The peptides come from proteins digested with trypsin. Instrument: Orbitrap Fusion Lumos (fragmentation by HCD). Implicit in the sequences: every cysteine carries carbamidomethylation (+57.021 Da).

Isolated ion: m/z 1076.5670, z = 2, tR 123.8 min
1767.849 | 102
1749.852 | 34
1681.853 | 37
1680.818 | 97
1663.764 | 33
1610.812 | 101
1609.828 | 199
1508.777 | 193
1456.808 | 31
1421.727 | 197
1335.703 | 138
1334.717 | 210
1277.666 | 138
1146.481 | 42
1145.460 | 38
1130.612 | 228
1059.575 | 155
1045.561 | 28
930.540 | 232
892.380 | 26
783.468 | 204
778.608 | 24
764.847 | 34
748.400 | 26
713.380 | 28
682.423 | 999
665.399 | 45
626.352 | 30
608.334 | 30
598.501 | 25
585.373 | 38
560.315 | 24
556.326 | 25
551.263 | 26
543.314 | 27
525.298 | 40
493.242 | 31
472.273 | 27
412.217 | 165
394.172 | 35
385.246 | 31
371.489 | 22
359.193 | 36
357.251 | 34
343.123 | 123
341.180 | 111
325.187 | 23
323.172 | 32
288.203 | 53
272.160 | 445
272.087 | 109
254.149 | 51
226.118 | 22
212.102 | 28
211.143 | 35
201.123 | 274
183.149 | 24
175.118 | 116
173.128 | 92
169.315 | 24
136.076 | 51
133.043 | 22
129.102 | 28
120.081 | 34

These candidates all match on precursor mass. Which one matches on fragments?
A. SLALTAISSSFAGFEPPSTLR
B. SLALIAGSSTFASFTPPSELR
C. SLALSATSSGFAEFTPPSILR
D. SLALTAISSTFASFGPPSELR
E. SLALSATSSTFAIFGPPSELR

Which one? C, SLALSATSSGFAEFTPPSILR.

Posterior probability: 99%
Matched peaks: 175.118 -> y1 | 288.203 -> y2 | 585.373 -> y5 | 682.423 -> y6 | 783.468 -> y7 | 930.540 -> y8 | 1059.575 -> y9 | 1130.612 -> y10 | 1277.666 -> y11 | 1334.717 -> y12 | 1421.727 -> y13 | 1508.777 -> y14 | 1609.828 -> y15 | 201.123 -> b2 | 272.160 -> b3 | 385.246 -> b4 | 472.273 -> b5 | 543.314 -> b6 | 665.399 -> y6-NH3 | 1749.852 -> y17-H2O | 254.149 -> b3-H2O | 525.298 -> b6-H2O | 626.352 -> b7-H2O | 713.380 -> b8-H2O | 173.128 -> a2 | 357.251 -> a4 | 120.081 -> F immonium